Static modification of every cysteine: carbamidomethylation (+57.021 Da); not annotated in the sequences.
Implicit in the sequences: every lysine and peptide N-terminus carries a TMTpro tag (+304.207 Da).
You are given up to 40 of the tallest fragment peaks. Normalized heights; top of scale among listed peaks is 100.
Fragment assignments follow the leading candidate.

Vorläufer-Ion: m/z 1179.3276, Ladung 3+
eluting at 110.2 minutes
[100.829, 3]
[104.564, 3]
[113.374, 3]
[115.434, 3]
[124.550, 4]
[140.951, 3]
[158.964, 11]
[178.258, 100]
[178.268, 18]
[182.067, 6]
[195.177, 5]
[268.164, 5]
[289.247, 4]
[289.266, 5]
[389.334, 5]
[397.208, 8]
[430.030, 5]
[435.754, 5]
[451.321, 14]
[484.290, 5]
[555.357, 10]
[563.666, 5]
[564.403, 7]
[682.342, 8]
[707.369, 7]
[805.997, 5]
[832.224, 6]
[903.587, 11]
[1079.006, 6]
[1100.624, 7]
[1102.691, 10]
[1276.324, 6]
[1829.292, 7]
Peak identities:
ion	m/z
y1+	451.321
y2+	564.403
y5+	903.587
b2+	555.357
b5++	435.754
b7+	1100.624
b10++	707.369
int. LPG	268.164
int. PGLE	397.208
First choice: IHISDVMPTDLPGLEDLGVQPTPLELK 90%
Modifications: only the fixed ones | Calculated monoisotopic mass: 3534.9505 Da | Precursor error: +3.0 ppm | Explained intensity: 24% | Bonds covered: 7 of 26 | Source protein: NADH dehydrogenase [ubiquinone] 1 alpha subcomplex subunit 9, mitochondrial (Ndufa9, Q9DC69) | Residues: 322-348 | Residues whose order the peaks leave open: I1-H2, I3-D5, V6-M7, P8-D10, L11-T22, P23-E25

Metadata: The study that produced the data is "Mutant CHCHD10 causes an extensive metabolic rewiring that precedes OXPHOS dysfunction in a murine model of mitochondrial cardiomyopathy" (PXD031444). Source species: Mus musculus. Experimental condition: material: heart. Protein cleavage by trypsin. Fragmentation: HCD; instrument: Orbitrap Fusion Lumos.